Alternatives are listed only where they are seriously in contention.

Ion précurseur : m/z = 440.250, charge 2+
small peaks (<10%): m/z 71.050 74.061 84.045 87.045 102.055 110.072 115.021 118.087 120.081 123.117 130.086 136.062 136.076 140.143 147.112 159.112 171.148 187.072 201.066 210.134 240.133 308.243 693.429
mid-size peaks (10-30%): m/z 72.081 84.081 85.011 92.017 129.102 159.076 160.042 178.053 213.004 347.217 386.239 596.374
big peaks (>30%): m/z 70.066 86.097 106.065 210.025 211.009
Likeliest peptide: DAPPLPAAK
Match confidence: high
Mods: none; Chemical formula: C40H66N10O12; Bonds covered: 4 of 8; Neutral mass: 878.485 Da; Order not shown by the fragments: D1-A2, P4-L5, P6-A8
Marked peaks: imm P (70.066), imm K-NH3 (84.081), imm L/I (86.097), y1-H2O+ (129.102), y1-NH3+ (130.086), y1+ (147.112), a2+ (159.076), b2+ (187.072), PAA internal (240.133), y7++ (347.217), y4+ (386.239), y6+ (596.374), y7+ (693.429)

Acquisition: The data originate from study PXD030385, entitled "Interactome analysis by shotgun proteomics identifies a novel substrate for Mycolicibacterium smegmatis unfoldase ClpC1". The biological source of the sample is Mycolicibacterium smegmatis MC2 155. Anti-FLAG co-IP, SDS-PAGE, in-gel DTT/iodoacetamide and trypsin digestion, C18 desalting; Ultimate 3000 nano-LC, 150-min gradient, Q Exactive Orbitrap, data-dependent top10 HCD. Conditions of this sample: strain: MC2155; treatment: anti-FLAG co-immunoprecipitation. Enzyme used for proteolysis: trypsin. Spectrometer: Q Exactive.